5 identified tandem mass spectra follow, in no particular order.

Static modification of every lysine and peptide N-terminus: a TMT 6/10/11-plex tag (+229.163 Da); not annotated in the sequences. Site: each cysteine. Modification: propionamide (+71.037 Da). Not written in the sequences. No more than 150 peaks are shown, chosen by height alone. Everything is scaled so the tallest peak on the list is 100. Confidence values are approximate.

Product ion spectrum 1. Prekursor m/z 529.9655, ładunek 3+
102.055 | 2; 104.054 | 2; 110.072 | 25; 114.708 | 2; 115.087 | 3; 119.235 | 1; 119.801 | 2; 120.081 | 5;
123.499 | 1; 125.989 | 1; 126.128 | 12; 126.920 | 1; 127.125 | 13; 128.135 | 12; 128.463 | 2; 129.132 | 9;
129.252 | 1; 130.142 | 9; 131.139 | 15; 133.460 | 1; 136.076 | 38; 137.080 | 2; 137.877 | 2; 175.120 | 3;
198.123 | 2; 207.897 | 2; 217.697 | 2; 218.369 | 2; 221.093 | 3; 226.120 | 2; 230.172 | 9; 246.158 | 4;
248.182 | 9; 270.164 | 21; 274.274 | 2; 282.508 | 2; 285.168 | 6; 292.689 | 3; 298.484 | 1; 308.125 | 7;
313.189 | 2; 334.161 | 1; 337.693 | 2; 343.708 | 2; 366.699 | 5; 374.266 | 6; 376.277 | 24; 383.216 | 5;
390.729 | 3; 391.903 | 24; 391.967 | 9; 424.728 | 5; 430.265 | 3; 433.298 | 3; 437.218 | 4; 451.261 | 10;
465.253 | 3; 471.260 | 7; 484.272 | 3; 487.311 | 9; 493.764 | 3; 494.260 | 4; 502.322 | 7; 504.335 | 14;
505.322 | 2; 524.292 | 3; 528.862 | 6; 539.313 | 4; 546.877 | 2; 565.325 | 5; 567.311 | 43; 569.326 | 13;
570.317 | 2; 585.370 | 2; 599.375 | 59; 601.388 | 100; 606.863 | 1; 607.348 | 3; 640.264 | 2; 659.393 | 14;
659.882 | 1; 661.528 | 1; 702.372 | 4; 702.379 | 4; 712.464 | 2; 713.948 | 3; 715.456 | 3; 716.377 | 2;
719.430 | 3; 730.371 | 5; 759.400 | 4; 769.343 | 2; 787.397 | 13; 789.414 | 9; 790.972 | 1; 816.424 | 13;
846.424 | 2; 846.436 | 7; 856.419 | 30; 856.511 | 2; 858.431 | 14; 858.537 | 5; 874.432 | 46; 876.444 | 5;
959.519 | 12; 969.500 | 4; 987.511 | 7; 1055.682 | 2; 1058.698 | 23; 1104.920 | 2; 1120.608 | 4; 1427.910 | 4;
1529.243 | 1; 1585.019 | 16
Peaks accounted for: 376.277 y1, 505.322 y2, 659.393 y4, 565.325 b3, 702.379 b4, 759.400 b5, 816.424 b6, 465.253 b7++, 493.764 b8++, 487.311 y2-H2O, 292.689 y3-H2O++, 524.292 precursor-NH3+++, 102.055 E immonium, 110.072 H immonium, 136.076 Y immonium, 230.172 intact tag, 126.128 reporter, 127.125 reporter, 128.135 reporter, 129.132 reporter, 130.142 reporter, 131.139 reporter, 137.080 Y immonium 13C
Candidates, best first:
  AYTHGGLGPEK - 0.98
Molecular formula: C66[13C]8H116N16[15N]2O20 | Intensity explained: 25%

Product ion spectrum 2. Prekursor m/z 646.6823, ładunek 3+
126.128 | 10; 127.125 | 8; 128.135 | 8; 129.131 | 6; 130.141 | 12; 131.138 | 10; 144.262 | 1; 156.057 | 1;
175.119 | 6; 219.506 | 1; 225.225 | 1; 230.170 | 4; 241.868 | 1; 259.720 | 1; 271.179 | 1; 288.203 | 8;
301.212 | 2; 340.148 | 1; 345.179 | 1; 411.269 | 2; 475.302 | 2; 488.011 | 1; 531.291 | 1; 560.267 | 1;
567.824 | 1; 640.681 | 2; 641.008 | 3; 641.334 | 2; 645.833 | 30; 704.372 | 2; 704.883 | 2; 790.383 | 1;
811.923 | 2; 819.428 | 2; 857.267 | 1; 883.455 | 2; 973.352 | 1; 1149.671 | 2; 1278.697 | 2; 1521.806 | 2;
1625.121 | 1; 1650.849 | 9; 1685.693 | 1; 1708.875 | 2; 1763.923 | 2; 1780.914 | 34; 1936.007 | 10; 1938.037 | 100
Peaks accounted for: 175.119 y1, 288.203 y2, 531.291 y4, 819.428 y11++, 301.212 b1, 411.269 b3++, 475.302 b4++, 1149.671 b6, 1278.697 b7, 704.372 b8++, 1521.806 b9, 1650.849 b10, 1763.923 b11, 271.179 y2-NH3, 640.681 precursor-H2O+++, 641.008 precursor-NH3+++, 1938.037 precursor, 230.170 intact tag, 126.128 reporter, 127.125 reporter, 128.135 reporter, 129.131 reporter, 130.141 reporter, 131.138 reporter
Candidates, best first:
  AYKQAEEENELR - 0.99
Molecular formula: C78[13C]8H138N20[15N]2O28 | Intensity explained: 67%

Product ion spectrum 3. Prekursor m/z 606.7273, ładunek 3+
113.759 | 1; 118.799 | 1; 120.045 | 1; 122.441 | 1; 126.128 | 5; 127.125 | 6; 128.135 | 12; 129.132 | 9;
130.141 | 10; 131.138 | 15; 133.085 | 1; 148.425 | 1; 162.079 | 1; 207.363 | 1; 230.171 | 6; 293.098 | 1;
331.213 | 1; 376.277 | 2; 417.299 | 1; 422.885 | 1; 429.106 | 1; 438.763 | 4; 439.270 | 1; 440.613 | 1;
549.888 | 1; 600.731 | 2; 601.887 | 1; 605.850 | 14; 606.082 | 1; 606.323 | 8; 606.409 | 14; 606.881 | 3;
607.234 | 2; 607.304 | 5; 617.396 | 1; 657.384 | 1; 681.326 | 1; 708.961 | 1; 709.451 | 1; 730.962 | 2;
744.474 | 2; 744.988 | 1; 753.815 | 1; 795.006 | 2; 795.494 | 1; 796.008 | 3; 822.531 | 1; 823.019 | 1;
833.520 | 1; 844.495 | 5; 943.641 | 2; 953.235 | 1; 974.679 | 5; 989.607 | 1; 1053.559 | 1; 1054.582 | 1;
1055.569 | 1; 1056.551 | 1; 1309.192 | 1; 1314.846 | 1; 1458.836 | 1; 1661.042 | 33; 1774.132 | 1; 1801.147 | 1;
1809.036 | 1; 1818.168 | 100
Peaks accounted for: 376.277 y1, 974.679 y4, 601.887 y6++, 708.961 y8++, 744.474 y9++, 331.213 b1, 844.495 b6, 1314.846 b8, 600.731 precursor-H2O+++, 1818.168 precursor, 230.171 intact tag, 126.128 reporter, 127.125 reporter, 128.135 reporter, 129.132 reporter, 130.141 reporter, 131.138 reporter
Candidates, best first:
  TATILDKLQK - 0.90
Molecular formula: C74[13C]12H151N16[15N]3O22 | Intensity explained: 61%

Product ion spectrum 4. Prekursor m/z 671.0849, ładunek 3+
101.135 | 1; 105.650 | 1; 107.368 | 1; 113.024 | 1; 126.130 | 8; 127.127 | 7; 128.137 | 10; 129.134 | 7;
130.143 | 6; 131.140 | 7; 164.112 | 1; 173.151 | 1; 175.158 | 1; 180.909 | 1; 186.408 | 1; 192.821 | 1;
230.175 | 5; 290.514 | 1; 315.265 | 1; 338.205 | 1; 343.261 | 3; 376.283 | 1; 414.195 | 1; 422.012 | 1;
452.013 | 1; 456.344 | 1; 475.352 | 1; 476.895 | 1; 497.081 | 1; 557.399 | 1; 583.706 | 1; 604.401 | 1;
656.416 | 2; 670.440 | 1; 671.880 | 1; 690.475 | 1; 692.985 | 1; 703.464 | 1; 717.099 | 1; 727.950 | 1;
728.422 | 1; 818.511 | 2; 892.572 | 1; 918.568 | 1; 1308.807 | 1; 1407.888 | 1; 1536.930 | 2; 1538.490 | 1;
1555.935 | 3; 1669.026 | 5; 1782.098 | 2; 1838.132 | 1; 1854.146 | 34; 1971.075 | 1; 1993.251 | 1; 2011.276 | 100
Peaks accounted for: 376.283 y1, 475.352 y2, 604.401 y3, 703.464 y4, 727.950 y9++, 1555.935 y10, 1669.026 y11, 343.261 b1, 456.344 b2, 557.399 b3, 1308.807 b8, 1407.888 b9, 1536.930 b10, 818.511 b11++, 315.265 a1, 2011.276 precursor, 230.175 intact tag, 126.130 reporter, 127.127 reporter, 128.137 reporter, 129.134 reporter, 130.143 reporter, 131.140 reporter
Candidates, best first:
  LLTGSSYKVEVK - 0.90
Molecular formula: C84[13C]12H162N17[15N]3O25 | Intensity explained: 76%

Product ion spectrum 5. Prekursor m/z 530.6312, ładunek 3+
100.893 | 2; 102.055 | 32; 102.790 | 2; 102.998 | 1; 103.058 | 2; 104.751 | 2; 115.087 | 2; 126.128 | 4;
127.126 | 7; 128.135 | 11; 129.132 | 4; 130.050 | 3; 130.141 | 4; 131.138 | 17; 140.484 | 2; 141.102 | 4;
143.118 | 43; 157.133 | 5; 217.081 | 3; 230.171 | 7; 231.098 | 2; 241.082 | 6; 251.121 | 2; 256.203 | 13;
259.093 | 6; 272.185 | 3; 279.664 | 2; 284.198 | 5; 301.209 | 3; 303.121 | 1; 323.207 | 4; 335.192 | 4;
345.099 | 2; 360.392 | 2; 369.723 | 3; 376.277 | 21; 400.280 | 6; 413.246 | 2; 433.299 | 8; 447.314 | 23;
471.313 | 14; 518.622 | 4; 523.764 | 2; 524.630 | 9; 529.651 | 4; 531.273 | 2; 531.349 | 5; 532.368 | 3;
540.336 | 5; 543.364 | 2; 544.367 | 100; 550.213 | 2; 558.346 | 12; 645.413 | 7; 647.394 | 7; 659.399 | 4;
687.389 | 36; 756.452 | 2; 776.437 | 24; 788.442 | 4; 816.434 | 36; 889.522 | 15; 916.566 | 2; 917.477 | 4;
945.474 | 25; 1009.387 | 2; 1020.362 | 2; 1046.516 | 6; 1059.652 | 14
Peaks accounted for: 376.277 y1, 447.314 y2, 544.367 y3, 645.413 y4, 323.207 y4++, 301.209 b1, 400.280 b2, 471.313 b3, 558.346 b4, 687.389 b5, 816.434 b6, 945.474 b7, 1046.516 b8, 756.452 y5-H2O, 540.336 b4-H2O, 659.399 a5, 788.442 a6, 917.477 a7, 524.630 precursor-H2O+++, 217.081 internal SE, 231.098 internal ET, 241.082 internal EE-H2O, 259.093 internal EE, 102.055 E immonium, 230.171 intact tag, 126.128 reporter, 127.126 reporter, 128.135 reporter, 129.132 reporter, 130.141 reporter, 131.138 reporter, 103.058 E immonium 13C
Candidates, best first:
  AVASEEETPAK - 0.99
Molecular formula: C63[13C]8H118N14[15N]2O24 | Intensity explained: 68%

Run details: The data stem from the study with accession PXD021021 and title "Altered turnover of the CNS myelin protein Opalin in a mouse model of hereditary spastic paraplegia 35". The specimen is from Mus musculus. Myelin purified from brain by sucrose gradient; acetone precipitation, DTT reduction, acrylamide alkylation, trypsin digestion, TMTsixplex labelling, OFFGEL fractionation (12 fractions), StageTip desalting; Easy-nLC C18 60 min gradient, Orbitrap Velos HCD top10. Proteolytic enzyme: trypsin. Note that the instrument was LTQ Orbitrap Velos. Where isotope peaks gave a fragment's charge, it was converted to its singly charged m/z.